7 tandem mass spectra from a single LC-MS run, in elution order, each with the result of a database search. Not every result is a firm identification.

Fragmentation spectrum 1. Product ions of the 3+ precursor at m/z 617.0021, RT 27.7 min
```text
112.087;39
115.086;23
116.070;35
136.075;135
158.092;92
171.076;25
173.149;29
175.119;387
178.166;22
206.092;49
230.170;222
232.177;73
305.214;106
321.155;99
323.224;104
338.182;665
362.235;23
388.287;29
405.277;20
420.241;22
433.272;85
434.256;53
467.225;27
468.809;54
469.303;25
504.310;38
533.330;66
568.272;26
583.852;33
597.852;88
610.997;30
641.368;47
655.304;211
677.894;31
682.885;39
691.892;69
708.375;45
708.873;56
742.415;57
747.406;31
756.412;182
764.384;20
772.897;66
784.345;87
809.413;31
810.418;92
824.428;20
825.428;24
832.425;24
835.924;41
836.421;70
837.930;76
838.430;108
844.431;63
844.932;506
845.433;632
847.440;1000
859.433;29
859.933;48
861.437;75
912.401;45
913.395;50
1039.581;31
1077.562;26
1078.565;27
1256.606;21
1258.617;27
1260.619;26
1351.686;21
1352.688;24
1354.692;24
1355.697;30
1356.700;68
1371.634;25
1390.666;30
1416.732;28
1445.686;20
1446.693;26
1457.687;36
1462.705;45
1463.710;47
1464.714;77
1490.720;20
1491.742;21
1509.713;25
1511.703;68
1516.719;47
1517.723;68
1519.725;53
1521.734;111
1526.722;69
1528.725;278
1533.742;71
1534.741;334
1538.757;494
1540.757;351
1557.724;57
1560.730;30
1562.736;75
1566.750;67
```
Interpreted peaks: 175.119 is y1 +R; 338.182 is y2 +Y; 467.225 is y3 +E; 568.272 is y4 +T; 655.304 is y5 +S; 784.345 is y6 +E; 913.395 is y7 +Q(deam); 1416.732 is y9 +AK(tmtpro); 708.873 is y9^2+; 433.272 is b1 +(tmtpro)-Q; 504.310 is b2 +A; 468.809 is b3^2+ +K(tmtpro); 533.330 is b4^2+ +Q(deam); 597.852 is b5^2+ +E; 641.368 is b6^2+ +S; 691.892 is b7^2+ +T; 756.412 is b8^2+ +E; 158.092 is y1-NH3; 321.155 is y2-NH3; 682.885 is b7-H2O^2+; 747.406 is b8-H2O^2+; 405.277 is a1; 610.997 is prec-H2O^3+; 112.087 is imm R-NH3; 136.075 is imm Y; 305.214 is whole tag
First choice: (tmtpro)-QAK(tmtpro)Q(deam)ESTEYR, 0.95
PTMs: a TMTpro tag on the N-terminus, a TMTpro tag on K3 and deamidation on Q4
Observed mass: 1847.984 Da

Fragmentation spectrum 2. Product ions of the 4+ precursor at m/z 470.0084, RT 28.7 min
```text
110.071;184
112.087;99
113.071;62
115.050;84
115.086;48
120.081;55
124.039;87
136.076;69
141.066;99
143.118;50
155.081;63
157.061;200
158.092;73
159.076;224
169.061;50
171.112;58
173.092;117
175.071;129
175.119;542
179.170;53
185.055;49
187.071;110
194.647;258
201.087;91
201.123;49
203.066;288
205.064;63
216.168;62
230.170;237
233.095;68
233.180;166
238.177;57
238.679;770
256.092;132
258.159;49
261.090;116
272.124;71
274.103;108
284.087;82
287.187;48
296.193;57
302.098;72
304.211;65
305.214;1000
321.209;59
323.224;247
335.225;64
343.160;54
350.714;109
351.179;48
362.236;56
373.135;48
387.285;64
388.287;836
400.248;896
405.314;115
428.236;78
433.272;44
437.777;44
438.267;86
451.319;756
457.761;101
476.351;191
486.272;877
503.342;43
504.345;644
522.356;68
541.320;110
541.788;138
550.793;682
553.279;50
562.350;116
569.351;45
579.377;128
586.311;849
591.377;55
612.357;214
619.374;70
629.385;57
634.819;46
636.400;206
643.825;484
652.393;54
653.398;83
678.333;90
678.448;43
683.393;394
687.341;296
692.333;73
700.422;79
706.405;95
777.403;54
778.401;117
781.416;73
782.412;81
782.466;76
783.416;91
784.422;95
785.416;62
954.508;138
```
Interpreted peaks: 175.119 is y1 +R; 629.385 is y5; 700.422 is y6 +A; 350.714 is y6^2+; 400.248 is y7^2+ +V; 457.761 is y8^2+ +D; 486.272 is y9^2+ +G; 550.793 is y10^2+ +E; 586.311 is y11^2+ +A; 643.825 is y12^2+ +D; 687.341 is y13^2+ +S; 504.345 is b2 +K(tmtpro)A; 591.377 is b3 +S; 296.193 is b3^2+; 706.405 is b4 +D; 158.092 is y1-NH3; 428.236 is y3-NH3; 541.320 is y4-NH3; 612.357 is y5-NH3; 683.393 is y6-NH3; 782.466 is y7-NH3; 954.508 is y9-NH3; 541.788 is y10-H2O^2+; 634.819 is y12-H2O^2+; 678.333 is y13-H2O^2+; 287.187 is b3-H2O^2+; 405.314 is a1; 476.351 is a2; 141.066 is internal-AS-H2O; 143.118 is internal-VA-CO; 159.076 is internal-AS; 171.112 is internal-VA; 173.092 is internal-AE-CO; 175.071 is internal-SD-CO; 185.055 is internal-SD-H2O; 187.071 is internal-DA; 201.087 is internal-AE; 203.066 is internal-SD; 256.092 is internal-ASD-H2O; 272.124 is internal-GDV; 274.103 is internal-ASD; 284.087 is internal-EGD-H2O; 302.098 is internal-EGD; 343.160 is internal-GDVA; 373.135 is internal-DAEG; 112.087 is imm R-NH3; 305.214 is whole tag
First choice: K(tmtpro)ASDAEGDVAALNRR, 0.99
PTMs: a TMTpro tag on K1
Observed mass: 1876.004 Da

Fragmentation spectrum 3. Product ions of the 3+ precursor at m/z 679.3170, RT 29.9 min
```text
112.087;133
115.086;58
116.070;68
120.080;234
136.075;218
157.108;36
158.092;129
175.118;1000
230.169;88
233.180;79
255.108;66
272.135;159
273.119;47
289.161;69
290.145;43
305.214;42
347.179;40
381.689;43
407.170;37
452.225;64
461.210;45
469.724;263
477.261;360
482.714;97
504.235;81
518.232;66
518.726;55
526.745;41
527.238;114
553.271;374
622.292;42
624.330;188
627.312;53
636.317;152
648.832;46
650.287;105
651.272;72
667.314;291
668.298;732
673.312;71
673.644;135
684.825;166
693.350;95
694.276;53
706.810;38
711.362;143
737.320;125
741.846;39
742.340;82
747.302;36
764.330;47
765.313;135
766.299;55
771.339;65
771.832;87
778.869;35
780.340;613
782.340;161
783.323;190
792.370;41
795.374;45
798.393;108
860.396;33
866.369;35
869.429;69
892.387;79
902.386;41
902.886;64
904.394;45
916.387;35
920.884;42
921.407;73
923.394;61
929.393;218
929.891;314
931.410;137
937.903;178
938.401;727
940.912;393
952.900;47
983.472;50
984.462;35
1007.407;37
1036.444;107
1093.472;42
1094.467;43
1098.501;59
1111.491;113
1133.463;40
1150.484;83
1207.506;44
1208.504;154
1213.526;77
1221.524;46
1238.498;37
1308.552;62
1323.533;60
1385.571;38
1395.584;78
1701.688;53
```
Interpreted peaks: 175.118 is y1 +R; 289.161 is y2 +N; 452.225 is y3 +Y; 553.271 is y4 +T; 668.298 is y5 +N(deam); 783.323 is y6 +D; 527.238 is y8^2+ +NR; 706.810 is y12^2+; 780.340 is y13^2+ +F; 477.261 is b2 +(tmtpro)-GD; 624.330 is b3 +F; 711.362 is b4 +S; 798.393 is b5 +S; 869.429 is b6 +A; 983.472 is b7 +N; 627.312 is b9^2+ +NR; 684.825 is b10^2+ +D; 742.340 is b11^2+ +N(deam); 931.410 is b14^2+ +TYN; 157.108 is y1-H2O; 158.092 is y1-NH3; 272.135 is y2-NH3; 650.287 is y5-H2O; 651.272 is y5-NH3; 765.313 is y6-H2O; 766.299 is y6-NH3; 921.407 is y7-H2O; 461.210 is y7-H2O^2+; 1036.444 is y8-NH3; 518.232 is y8-H2O^2+; 518.726 is y8-NH3^2+; 1150.484 is y9-NH3; 1221.524 is y10-NH3; 1308.552 is y11-NH3; 1395.584 is y12-NH3; 771.339 is y13-H2O^2+; 771.832 is y13-NH3^2+; 693.350 is b4-H2O; 673.312 is prec-H2O^3+; 673.644 is prec-NH3^3+; 255.108 is internal-SAN-H2O; 273.119 is internal-SAN; 112.087 is imm R-NH3; 120.080 is imm F; 136.075 is imm Y; 305.214 is whole tag
First choice: (tmtpro)-GDFSSANNRDN(deam)TYNR, 0.75; (tmtpro)-GDFSSANN(deam)RDNTYNR, 0.20
Observed mass: 2034.929 Da

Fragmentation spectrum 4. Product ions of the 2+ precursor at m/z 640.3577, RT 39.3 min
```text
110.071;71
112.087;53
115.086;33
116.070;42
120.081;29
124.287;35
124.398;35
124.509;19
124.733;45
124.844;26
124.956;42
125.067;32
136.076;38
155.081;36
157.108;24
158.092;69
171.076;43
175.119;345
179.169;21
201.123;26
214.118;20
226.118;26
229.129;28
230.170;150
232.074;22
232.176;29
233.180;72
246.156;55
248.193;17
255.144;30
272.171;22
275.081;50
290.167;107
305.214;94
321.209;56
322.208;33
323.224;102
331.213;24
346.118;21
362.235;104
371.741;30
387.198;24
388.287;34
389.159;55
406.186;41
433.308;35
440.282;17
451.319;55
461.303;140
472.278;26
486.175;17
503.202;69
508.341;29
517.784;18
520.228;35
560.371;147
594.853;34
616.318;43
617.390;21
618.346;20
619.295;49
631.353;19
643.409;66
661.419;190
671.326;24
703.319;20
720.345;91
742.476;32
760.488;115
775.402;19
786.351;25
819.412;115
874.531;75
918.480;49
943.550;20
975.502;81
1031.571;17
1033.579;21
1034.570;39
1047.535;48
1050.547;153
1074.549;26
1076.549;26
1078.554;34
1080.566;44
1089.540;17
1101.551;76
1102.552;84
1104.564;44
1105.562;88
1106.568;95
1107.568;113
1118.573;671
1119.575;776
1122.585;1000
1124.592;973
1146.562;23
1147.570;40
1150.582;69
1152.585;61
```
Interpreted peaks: 175.119 is y1 +R; 246.156 is y2 +A; 406.186 is y3 +C(cam); 520.228 is y4 +N; 619.295 is y5 +V; 720.345 is y6 +T; 819.412 is y7 +V; 918.480 is y8 +V; 362.235 is b1 +(tmtpro)-G; 461.303 is b2 +V; 560.371 is b3 +V; 661.419 is b4 +T; 760.488 is b5 +V; 874.531 is b6 +N; 1034.570 is b7 +C(cam); 157.108 is y1-H2O; 158.092 is y1-NH3; 229.129 is y2-NH3; 389.159 is y3-NH3; 503.202 is y4-NH3; 703.319 is y6-NH3; 643.409 is b4-H2O; 742.476 is b5-H2O; 433.308 is a2; 631.353 is prec-H2O^2+; 346.118 is internal-NC(cam)A; 112.087 is imm R-NH3; 305.214 is whole tag
First choice: (tmtpro)-GVVTVNC(cam)AR, 0.99
PTMs: a TMTpro tag on the N-terminus and carbamidomethylation on C7
Observed mass: 1278.701 Da

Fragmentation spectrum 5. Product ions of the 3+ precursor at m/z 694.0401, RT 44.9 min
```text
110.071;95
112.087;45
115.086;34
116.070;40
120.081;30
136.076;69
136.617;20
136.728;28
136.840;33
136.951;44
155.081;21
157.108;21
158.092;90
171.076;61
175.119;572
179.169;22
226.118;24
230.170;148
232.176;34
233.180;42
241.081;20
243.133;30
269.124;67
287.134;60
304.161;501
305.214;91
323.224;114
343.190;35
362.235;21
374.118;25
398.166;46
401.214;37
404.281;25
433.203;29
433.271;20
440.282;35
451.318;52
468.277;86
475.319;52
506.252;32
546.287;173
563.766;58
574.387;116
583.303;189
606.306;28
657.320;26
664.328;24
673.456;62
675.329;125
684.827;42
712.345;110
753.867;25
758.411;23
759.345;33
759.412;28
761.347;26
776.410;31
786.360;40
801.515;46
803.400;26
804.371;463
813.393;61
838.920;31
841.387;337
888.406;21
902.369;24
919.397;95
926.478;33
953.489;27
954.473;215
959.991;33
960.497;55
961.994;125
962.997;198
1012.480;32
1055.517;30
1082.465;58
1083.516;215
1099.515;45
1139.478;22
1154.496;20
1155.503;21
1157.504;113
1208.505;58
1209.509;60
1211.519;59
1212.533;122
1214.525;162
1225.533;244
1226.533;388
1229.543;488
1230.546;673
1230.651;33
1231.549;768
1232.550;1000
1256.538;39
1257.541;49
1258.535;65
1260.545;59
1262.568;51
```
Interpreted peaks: 175.119 is y1 +R; 304.161 is y2 +E; 401.214 is y3 +P; 343.190 is y5^2+ +QR; 753.867 is y13^2+; 803.400 is y14^2+ +V; 838.920 is y15^2+ +A; 404.281 is b1 +(tmtpro)-V; 475.319 is b2 +A; 574.387 is b3 +V; 673.456 is b4 +V; 801.515 is b5 +Q; 157.108 is y1-H2O; 158.092 is y1-NH3; 287.134 is y2-NH3; 954.473 is y8-H2O; 1012.480 is y9-NH3; 506.252 is y9-H2O^2+; 1099.515 is y10-NH3; 1262.568 is y11-NH3; 112.087 is imm R-NH3; 136.076 is imm Y; 305.214 is whole tag
First choice: (tmtpro)-VAVVQYSGTGQ(deam)QRPER, 0.70; (tmtpro)-VAVVQYSGTGQQ(deam)RPER, 0.15; something unlisted, 0.15
Observed mass: 2079.098 Da

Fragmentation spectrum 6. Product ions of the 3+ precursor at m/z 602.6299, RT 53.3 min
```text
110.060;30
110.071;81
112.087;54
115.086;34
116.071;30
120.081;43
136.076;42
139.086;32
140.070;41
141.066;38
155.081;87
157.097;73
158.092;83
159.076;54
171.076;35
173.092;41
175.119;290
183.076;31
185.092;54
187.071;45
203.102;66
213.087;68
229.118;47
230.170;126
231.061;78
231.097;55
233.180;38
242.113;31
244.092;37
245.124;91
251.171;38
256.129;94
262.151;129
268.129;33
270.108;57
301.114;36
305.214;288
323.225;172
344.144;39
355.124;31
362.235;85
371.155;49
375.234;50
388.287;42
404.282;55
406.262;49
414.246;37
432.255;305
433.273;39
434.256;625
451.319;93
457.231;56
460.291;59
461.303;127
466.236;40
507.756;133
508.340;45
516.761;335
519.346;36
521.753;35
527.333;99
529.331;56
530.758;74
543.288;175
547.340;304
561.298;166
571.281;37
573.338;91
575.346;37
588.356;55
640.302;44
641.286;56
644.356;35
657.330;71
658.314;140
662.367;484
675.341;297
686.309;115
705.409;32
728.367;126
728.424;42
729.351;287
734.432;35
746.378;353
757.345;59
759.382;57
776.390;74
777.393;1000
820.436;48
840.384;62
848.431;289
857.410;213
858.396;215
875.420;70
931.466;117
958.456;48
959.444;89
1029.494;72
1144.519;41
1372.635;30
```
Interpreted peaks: 175.119 is y1 +R; 262.151 is y2 +S; 375.234 is y3 +L; 432.255 is y4 +G; 561.298 is y5 +E; 675.341 is y6 +N; 746.378 is y7 +A; 875.420 is y8 +E; 958.456 is y9 +T(-h2o); 1029.494 is y10 +A; 1144.519 is y11 +D; 1372.635 is y13 +LD; 434.256 is b1 +(tmtpro)-E; 547.340 is b2 +L; 662.367 is b3 +D; 777.393 is b4 +D; 848.431 is b5 +A; 931.466 is b6 +T(-h2o); 158.092 is y1-NH3; 245.124 is y2-NH3; 414.246 is y4-H2O; 543.288 is y5-H2O; 657.330 is y6-H2O; 658.314 is y6-NH3; 728.367 is y7-H2O; 729.351 is y7-NH3; 857.410 is y8-H2O; 858.396 is y8-NH3; 529.331 is b2-H2O; 644.356 is b3-H2O; 759.382 is b4-H2O; 406.262 is a1; 519.346 is a2; 820.436 is a5; 155.081 is internal-AT(-h2o); 159.076 is internal-DA-CO; 185.092 is internal-T(-h2o)E-CO; 187.071 is internal-DA; 213.087 is internal-T(-h2o)E; 229.118 is internal-LD; 231.061 is internal-DD; 244.092 is internal-NE; 270.108 is internal-DAT(-h2o); 301.114 is internal-NEG; 344.144 is internal-LDD; 112.087 is imm R-NH3; 305.214 is whole tag
First choice: (tmtpro)-ELDDAT(-h2o)EANEGLSR, 0.85; something unlisted, 0.15
PTMs: a TMTpro tag on the N-terminus and dehydration on T6
Observed mass: 1804.868 Da

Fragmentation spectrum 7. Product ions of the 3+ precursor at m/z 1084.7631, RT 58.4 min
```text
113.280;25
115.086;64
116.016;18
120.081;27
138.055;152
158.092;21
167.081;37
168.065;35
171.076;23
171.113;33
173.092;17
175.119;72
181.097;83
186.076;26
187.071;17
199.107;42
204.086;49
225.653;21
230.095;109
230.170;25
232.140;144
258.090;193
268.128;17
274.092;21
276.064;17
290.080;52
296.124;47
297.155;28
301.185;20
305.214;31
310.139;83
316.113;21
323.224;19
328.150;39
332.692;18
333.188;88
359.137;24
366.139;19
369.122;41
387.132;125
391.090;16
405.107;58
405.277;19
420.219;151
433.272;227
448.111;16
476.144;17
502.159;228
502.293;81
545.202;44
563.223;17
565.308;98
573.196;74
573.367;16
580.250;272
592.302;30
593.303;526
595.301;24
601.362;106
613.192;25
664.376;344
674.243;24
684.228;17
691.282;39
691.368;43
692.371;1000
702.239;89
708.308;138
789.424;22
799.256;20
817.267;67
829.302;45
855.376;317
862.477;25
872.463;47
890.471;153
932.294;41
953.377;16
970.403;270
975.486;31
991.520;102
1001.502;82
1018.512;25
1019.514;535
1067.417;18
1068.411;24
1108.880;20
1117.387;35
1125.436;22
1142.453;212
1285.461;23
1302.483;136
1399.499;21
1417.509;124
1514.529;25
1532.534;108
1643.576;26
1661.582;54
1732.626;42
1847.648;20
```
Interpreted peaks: 175.119 is y1 +R; 232.140 is y2 +G; 333.188 is y3 +T; 420.219 is y4 +S; 580.250 is y5 +C(cam); 708.308 is y6 +Q; 855.376 is y7 +F; 970.403 is y8 +D; 1142.453 is y10 +GN(deam); 1302.483 is y11 +C(cam); 1417.509 is y12 +D; 1532.534 is y13 +D; 1661.582 is y14 +E; 1732.626 is y15 +A; 1847.648 is y16 +D; 1117.387 is y19^2+ +PC(cam)E; 433.272 is b1 +(tmtpro)-Q; 593.303 is b2 +C(cam); 692.371 is b3 +V; 789.424 is b4 +P; 890.471 is b5 +T; 1019.514 is b6 +E; 158.092 is y1-NH3; 563.223 is y5-NH3; 691.282 is y6-NH3; 953.377 is y8-NH3; 1067.417 is y9-H2O; 1068.411 is y9-NH3; 1285.461 is y11-NH3; 1399.499 is y12-H2O; 1514.529 is y13-H2O; 1643.576 is y14-H2O; 1108.880 is y19-NH3^2+; 872.463 is b5-H2O; 1001.502 is b6-H2O; 405.277 is a1; 565.308 is a2; 664.376 is a3; 862.477 is a5; 991.520 is a6; 171.113 is internal-PT-CO; 181.097 is internal-PT-H2O; 187.071 is internal-DA; 199.107 is internal-PT; 230.095 is internal-PC(cam)-CO; 258.090 is internal-PC(cam); 276.064 is internal-DC(cam); 290.080 is internal-C(cam)E; 310.139 is internal-PTE-H2O; 316.113 is internal-EDA; 328.150 is internal-PTE; 369.122 is internal-EPC(cam)-H2O; 387.132 is internal-EPC(cam); 391.090 is internal-DDC(cam); 405.107 is internal-C(cam)ED; 448.111 is internal-DDC(cam)G; 476.144 is internal-C(cam)EDA; 502.159 is internal-PC(cam)ED; 573.196 is internal-PC(cam)EDA; 702.239 is internal-PC(cam)EDAE; 120.081 is imm F; 305.214 is whole tag
First choice: (tmtpro)-QC(cam)VPTEPC(cam)EDAEDDC(cam)GN(deam)DFQC(cam)STGR, 0.98
PTMs: a TMTpro tag on the N-terminus, carbamidomethylation on C2, carbamidomethylation on C8, carbamidomethylation on C15, deamidation on N17 and carbamidomethylation on C21
Observed mass: 3251.267 Da

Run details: The sample under study is from Homo sapiens. The protein sample was treated with trypsin for digestion. Acquisition: HCD on Orbitrap Exploris 480.